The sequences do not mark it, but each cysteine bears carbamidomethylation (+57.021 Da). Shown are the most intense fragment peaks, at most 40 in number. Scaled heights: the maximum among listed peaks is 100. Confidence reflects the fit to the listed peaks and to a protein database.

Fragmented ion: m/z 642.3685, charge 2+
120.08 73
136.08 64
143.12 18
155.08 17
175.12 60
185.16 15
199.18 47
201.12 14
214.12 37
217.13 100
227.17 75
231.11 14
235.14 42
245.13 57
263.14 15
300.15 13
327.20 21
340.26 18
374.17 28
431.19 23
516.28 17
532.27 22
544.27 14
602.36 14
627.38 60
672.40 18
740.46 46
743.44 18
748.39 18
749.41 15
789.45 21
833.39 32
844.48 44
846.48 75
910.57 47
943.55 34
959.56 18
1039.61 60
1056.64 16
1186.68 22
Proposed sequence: PFEGILPILER
Match confidence: secure
Formula: C61H98N14O16; Backbone bonds with an ion: 7 of 10; Neutral mass: 1282.722 Da; Order not shown by the fragments: P7-E10
Peak identities:
120.08 73 imm. F
136.08 64 n/a
143.12 18 n/a
155.08 17 n/a
175.12 60 y1
185.16 15 n/a
199.18 47 int(IL-CO)
201.12 14 n/a
214.12 37 n/a
217.13 100 a2
227.17 75 int(IL)
231.11 14 n/a
235.14 42 n/a
245.13 57 b2
263.14 15 n/a
300.15 13 int(EGI)
327.20 21 n/a
340.26 18 n/a
374.17 28 b3
431.19 23 b4
516.28 17 a5
532.27 22 n/a
544.27 14 b5
602.36 14 n/a
627.38 60 y5
672.40 18 n/a
740.46 46 y6
743.44 18 n/a
748.39 18 n/a
749.41 15 n/a
789.45 21 n/a
833.39 32 n/a
844.48 44 n/a
846.48 75 n/a
910.57 47 y8
943.55 34 n/a
959.56 18 n/a
1039.61 60 y9
1056.64 16 n/a
1186.68 22 y10

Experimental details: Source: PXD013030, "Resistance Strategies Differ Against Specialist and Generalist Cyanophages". Recorded for this sample: organism: Synechococcus; treatment: cyanophage infection. The proteins were cleaved with trypsin. Which instrument and fragmentation? Q Exactive and HCD.